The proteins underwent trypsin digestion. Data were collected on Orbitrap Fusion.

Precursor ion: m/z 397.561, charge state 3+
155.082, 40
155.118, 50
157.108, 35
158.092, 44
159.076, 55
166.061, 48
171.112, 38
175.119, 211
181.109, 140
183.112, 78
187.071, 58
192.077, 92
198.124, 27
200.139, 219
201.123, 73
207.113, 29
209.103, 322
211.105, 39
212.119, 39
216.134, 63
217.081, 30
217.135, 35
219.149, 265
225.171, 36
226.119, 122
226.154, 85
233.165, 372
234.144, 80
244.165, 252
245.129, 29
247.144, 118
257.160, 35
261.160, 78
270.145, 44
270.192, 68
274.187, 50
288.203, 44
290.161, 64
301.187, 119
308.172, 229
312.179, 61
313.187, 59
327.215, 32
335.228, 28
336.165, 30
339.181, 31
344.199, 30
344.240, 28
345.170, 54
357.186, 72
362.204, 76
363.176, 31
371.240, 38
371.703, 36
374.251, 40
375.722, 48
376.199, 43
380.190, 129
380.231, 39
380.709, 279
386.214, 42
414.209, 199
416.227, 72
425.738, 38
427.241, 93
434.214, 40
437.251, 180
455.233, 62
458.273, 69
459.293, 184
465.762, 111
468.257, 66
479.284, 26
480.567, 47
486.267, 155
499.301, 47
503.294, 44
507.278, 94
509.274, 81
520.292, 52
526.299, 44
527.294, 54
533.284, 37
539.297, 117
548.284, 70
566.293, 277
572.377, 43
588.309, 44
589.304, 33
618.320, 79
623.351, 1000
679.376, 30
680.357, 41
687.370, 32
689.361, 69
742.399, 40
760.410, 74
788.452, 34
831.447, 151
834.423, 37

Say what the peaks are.
244.165 -> y2 +PK | 301.187 -> y3 +G | 526.299 -> y5 +QP | 623.351 -> y6 +P | 312.179 -> y6^2+ | 760.410 -> y7 +H | 380.709 -> y7^2+ | 831.447 -> y8 +A | 416.227 -> y8^2+ | 465.762 -> y9^2+ +V | 539.297 -> y10^2+ +F | 261.160 -> b2 +LF | 226.154 -> y2-H2O | 380.231 -> y4-H2O | 509.274 -> y5-NH3 | 233.165 -> a2 | 308.172 -> int VAH | 363.176 -> int HPQ | 380.190 -> int PQPG | 434.214 -> int AHPQ

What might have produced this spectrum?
{"LFVAHPQPGPK": "99%"}
Likely also present: RLESMGETDIPSKK/4 at m/z 398.46, with 270.192 -> b2 | 459.293 -> y4 | 486.267 -> b4 | 572.377 -> y5 | 788.452 -> y7